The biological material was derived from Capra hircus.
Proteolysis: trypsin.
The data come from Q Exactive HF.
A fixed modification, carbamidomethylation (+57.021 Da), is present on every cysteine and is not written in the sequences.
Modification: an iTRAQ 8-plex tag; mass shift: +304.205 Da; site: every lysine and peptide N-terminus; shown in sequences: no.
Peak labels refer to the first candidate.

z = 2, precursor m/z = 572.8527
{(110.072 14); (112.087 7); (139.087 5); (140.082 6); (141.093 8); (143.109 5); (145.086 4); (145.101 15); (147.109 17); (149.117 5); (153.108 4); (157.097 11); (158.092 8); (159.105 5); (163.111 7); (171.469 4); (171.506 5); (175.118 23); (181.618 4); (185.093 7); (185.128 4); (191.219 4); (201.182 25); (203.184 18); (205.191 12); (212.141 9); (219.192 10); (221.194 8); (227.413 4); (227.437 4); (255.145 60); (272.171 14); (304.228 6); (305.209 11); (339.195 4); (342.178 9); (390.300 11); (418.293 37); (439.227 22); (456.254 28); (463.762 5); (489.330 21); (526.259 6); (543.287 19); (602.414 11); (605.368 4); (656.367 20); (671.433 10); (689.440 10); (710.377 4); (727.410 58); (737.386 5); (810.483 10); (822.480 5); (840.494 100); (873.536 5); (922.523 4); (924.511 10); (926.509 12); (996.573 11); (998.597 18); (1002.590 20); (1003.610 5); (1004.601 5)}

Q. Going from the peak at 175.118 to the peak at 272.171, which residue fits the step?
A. The match is proline (P): gap 97.053, residue mass 97.053.

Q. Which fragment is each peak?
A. R-NH3 immonium = 112.087; SP-CO internal = 157.097; y1-NH3 = 158.092; y1 = 175.118; SP internal = 185.093; AL internal = 185.128; y2-NH3 = 255.145; y2 = 272.171; intact tag = 305.209; y3-NH3 = 342.178; a1 = 390.300; b1 = 418.293; y4-NH3 = 439.227; y4 = 456.254; b2 = 489.330; y5-NH3 = 526.259; y5 = 543.287; b3 = 602.414; y6 = 656.367; b4-H2O = 671.433; b4 = 689.440; y7-NH3 = 710.377; y7 = 727.410; b6 = 873.536

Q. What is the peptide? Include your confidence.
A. LALSPSPR - high, 98%

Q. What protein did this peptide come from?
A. Integrator complex subunit 7 (INTS7, A0A452FI80), residues 806 to 813; it is shared, with other genes numbering 1.

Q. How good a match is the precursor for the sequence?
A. m/z (calc) = 572.8532; error = -0.9 ppm.

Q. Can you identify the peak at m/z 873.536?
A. The identity of the m/z 873.536 peak is b6: the first 6 residues (LALSPS), charge 1+.